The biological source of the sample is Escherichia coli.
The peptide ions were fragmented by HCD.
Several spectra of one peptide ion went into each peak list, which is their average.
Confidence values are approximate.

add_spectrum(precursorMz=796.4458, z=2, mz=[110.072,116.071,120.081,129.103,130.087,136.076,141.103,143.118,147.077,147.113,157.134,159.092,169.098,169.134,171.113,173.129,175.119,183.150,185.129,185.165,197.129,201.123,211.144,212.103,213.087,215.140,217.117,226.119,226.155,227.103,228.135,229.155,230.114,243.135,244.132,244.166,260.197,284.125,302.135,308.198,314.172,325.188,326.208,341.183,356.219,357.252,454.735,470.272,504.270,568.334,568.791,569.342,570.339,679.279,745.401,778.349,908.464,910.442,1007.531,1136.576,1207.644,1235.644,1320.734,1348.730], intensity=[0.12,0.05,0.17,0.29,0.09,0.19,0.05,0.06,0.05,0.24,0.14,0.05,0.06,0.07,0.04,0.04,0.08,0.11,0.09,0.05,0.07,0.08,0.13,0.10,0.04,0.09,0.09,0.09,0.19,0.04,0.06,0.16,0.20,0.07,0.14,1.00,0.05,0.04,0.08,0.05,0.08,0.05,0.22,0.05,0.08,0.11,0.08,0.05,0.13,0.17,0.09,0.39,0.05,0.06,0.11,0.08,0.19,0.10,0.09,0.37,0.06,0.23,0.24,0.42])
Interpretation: RLAEGFAYVEVLPK (prob. 99%)
Chemical formula: C75H118N18O20 | Intensity explained: 61% | Bond coverage: 8 of 13 | Protein match: Lipopolysaccharide heptosyltransferase 1 (waaC, P24173) | Residues: 228-241 | Species: Escherichia coli | Residues whose order the peaks leave open: R1-E4, G5-A7
Peak assignments: [(244.166, "y2+"), (1348.730, "b12+"), (1136.576, "b10+"), (129.103, "y1-H2O+"), (1320.734, "a12+"), (147.113, "y1+"), (1235.644, "b11+"), (136.076, "Y immonium"), (908.464, "b8+"), (226.155, "y2-H2O+"), (568.334, "y5-NH3+"), (120.081, "F immonium"), (157.134, "internal LA-CO"), (211.144, "internal LP"), (504.270, "b9++"), (357.252, "y3+"), (745.401, "b7+"), (183.150, "internal LP-CO"), (185.129, "internal LA"), (568.791, "b10++"), (1007.531, "b9+"), (130.087, "y1-NH3+"), (314.172, "internal LAE"), (454.735, "b8++"), (1207.644, "a11+"), (470.272, "b4+")]